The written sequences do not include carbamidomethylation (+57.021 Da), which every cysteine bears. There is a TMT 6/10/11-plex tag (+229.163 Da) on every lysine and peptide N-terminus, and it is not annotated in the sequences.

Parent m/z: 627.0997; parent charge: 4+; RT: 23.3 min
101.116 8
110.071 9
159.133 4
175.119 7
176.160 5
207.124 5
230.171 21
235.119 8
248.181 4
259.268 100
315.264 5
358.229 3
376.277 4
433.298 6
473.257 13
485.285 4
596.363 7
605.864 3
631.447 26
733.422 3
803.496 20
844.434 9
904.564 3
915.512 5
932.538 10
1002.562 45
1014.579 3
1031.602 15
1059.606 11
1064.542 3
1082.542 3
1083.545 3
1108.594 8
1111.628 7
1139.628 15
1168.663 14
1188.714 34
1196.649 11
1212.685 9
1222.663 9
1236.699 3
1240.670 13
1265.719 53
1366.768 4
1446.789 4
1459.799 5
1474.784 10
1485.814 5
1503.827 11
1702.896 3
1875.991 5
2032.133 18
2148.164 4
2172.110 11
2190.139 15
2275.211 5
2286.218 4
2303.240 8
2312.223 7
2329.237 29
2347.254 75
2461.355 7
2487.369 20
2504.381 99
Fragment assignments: 175.12: y1; 631.45: y3; 803.50: y5; 932.54: y6; 1031.60: y7; 1168.66: y8; 1265.72: y9; 1366.77: y10; 1503.83: y11; 2148.16: y15; 358.23: b1; 473.26: b2; 1002.56: b5; 1139.63: b6; 1240.67: b7; 1474.78: b9; 1702.90: b11; 915.51: y6-NH3; 1014.58: y7-NH3; 1485.81: y11-H2O; 1222.66: b7-H2O; 1111.63: a6; 1446.79: a9; 110.07: imm(H); 230.17: intact tag
Leading candidate: QDGKDHTPHVEGDVKR [confident]
Molecular formula: C99[13C]12H180N29[15N]3O33
Theoretical neutral mass: 2504.3704 Da
Intensity explained: 37%
Cleavages seen: 11 of 15
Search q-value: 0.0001
Organism: Bacillus subtilis

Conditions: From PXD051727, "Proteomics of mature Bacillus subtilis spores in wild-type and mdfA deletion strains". This one is from Bacillus subtilis PY79. Sample conditions: strain: PY79; material: mature spores; extract: high pH reversed-phase peptide fraction; fraction: 3. The protein sample was treated with trypsin for digestion. Instrument: Orbitrap Fusion.